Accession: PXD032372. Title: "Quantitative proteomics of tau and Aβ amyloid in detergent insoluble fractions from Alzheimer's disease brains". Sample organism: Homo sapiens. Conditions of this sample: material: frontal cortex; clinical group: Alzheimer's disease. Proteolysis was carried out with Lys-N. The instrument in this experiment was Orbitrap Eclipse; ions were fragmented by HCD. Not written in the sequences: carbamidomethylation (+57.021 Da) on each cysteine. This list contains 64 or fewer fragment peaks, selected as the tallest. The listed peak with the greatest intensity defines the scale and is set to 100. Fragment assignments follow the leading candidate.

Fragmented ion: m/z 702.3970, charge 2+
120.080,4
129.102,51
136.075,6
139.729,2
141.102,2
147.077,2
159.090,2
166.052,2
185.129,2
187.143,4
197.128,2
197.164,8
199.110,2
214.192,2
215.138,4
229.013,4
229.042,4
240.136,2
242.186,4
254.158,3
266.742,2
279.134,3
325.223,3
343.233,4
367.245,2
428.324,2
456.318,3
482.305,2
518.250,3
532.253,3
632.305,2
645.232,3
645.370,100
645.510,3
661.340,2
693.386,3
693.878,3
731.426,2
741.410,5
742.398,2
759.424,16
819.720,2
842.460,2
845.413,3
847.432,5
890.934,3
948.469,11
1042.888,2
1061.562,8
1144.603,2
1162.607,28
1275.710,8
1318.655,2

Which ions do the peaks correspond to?
279.134,y_2 +PY
645.370,y_5 +PRL
847.432,y_7 +SD
948.469,y_8 +T
1061.562,y_9 +L
1162.607,y_10 +T
242.186,b_2 +KI
343.233,b_3 +T
456.318,b_4 +L
759.424,b_7 +TSD
1144.603,y_10-H2O
325.223,b_3-H2O
741.410,b_7-H2O
742.398,b_7-NH3
214.192,a_2
428.324,a_4
731.426,a_7
693.386,prec-H2O^2
693.878,prec-NH3^2
187.143,int(IT-CO)
197.128,int(IT-H2O)
215.138,int(IT)
367.245,int(PRL)
136.075,Y immonium

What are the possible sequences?
KITLTSDPRLPY 0.99

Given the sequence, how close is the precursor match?
The calculated m/z comes out at 702.3983, for an error of -1.8 ppm.